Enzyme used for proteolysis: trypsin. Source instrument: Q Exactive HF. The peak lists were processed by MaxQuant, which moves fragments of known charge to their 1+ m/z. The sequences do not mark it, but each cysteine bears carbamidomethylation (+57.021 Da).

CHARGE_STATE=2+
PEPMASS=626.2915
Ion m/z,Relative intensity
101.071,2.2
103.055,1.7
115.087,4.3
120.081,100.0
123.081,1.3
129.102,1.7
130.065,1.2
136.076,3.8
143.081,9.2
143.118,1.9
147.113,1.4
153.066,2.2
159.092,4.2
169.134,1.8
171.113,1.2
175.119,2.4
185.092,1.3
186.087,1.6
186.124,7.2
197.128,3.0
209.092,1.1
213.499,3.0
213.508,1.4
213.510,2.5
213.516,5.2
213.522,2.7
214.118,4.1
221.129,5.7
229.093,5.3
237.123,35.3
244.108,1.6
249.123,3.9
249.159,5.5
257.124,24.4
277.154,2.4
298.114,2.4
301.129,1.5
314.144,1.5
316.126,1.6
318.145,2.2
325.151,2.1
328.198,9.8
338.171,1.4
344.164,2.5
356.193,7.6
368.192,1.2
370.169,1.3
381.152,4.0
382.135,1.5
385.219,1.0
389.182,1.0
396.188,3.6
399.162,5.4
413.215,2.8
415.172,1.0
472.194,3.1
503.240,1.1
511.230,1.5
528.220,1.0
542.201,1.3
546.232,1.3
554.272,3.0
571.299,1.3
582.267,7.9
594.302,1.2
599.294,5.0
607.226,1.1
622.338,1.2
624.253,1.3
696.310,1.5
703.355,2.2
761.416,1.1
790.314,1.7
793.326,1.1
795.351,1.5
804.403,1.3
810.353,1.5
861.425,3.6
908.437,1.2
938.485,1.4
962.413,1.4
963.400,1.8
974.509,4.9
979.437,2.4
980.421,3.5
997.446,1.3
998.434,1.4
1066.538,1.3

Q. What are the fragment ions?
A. 237.123 -> y2+, 338.171 -> y3+, 143.081 -> b2+, 257.124 -> b3+, 356.193 -> b4+, 413.215 -> b5+, 599.294 -> b6+, 396.188 -> b5-NH3+, 582.267 -> b6-NH3+, 696.310 -> b7-NH3+, 810.353 -> b8-NH3+, 997.446 -> b10-H2O+, 998.434 -> b10-NH3+, 115.087 -> a2+, 328.198 -> a4+, 385.219 -> a5+, 571.299 -> a6+, 186.087 -> int(AN), 186.124 -> int(NV-CO), 214.118 -> int(NV), 221.129 -> int(TF-CO), 229.093 -> int(NN), 244.108 -> int(GW), 249.123 -> int(TF), 298.114 -> int(NNS-H2O), 301.129 -> int(WN), 316.126 -> int(NNS), 415.172 -> int(WNN), 472.194 -> int(GWNN), 120.081 -> imm. F, 159.092 -> imm. W

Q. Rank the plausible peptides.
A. AANVGWNNSTFA
Confidence in the match: high, 99%